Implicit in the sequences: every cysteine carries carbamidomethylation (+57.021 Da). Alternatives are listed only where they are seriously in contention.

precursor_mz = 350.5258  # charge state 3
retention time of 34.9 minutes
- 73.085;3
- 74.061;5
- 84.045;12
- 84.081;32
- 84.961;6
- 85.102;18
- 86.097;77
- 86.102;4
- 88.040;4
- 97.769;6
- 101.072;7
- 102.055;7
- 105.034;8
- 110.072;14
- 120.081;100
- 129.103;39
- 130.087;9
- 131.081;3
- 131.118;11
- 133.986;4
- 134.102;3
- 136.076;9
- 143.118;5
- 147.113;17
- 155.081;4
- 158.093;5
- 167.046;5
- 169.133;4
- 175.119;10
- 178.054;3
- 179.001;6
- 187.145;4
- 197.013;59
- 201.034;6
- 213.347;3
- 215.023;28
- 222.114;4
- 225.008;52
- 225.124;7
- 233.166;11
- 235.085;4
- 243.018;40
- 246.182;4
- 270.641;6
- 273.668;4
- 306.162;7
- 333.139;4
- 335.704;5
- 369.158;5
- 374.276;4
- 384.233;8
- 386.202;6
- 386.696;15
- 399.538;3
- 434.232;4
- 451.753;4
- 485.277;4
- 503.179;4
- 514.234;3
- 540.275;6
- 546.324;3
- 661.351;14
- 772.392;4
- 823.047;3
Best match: FLQDGDKVK
Reliability: 0.99
Other contenders: -
Chemical formula: C47H76N12O15; Calculated monoisotopic mass: 1048.5553 Da; Share of listed intensity explained: 48%; Cleavages seen: 6 of 8; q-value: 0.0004; Order taken from the database: L2-Q3, G5-D6
Fragment annotation:
- 74.061: y1++
- 84.045: Q-NH3 immonium
- 84.081: K-NH3 immonium
- 86.097: L/I immonium
- 88.040: D immonium
- 101.072: Q immonium
- 120.081: F immonium
- 129.103: y1-H2O+
- 130.087: y1-NH3+
- 147.113: y1+
- 233.166: a2+
- 246.182: y2+
- 273.668: y5++
- 374.276: y3+
- 386.202: y7-H2O++
- 386.696: y7-NH3++
- 451.753: y8++
- 546.324: y5+
- 661.351: y6+
- 772.392: y7-NH3+

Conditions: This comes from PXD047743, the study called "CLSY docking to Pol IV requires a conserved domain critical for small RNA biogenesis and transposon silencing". The sample is from Arabidopsis thaliana. Recorded for this sample: material: flowers, immunoprecipitated. The proteins were cleaved with trypsin. Instrument: Q Exactive.